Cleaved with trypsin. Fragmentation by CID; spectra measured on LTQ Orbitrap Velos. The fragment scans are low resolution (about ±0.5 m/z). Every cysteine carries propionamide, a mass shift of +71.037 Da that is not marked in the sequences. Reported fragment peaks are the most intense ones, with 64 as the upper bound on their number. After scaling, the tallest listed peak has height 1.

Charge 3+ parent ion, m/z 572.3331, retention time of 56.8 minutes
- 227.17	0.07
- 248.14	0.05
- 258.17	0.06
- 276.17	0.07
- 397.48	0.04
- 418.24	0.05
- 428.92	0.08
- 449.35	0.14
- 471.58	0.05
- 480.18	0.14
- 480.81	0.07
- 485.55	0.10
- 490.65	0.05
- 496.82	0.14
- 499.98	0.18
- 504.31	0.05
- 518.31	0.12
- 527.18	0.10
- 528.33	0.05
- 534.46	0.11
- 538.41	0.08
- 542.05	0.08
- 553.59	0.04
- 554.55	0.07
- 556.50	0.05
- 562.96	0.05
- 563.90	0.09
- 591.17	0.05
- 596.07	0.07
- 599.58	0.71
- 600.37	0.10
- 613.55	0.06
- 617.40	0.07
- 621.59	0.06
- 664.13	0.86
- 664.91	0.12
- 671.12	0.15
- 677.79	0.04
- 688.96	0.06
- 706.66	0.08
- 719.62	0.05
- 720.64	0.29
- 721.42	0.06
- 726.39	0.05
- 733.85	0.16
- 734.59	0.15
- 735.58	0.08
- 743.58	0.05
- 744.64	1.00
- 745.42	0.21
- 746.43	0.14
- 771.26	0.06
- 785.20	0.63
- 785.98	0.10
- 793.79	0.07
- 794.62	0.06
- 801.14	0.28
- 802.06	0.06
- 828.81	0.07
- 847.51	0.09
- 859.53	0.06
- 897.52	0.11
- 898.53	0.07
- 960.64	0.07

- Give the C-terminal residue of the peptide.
  Lysine (K).

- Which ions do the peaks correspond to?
  y2 (276.17); y4 (518.31); y7 (859.53); b6 (743.58); b7(2+) (428.92); b8(2+) (485.55); b9(2+) (542.05); b10(2+) (599.58); b11(2+) (664.13); b12(2+) (720.64); b13(2+) (785.20); y2-H2O (258.17); b6-NH3 (726.39)

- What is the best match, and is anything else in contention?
  * RRPYAVILLDEIEK (0.99)

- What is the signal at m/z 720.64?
  m/z 720.64 corresponds to b12(2+), i.e. the first 12 residues (RRPYAVILLDEI), charge 2+.

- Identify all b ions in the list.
  b6, b7, b8, b9, b10, b11, b12 and b13.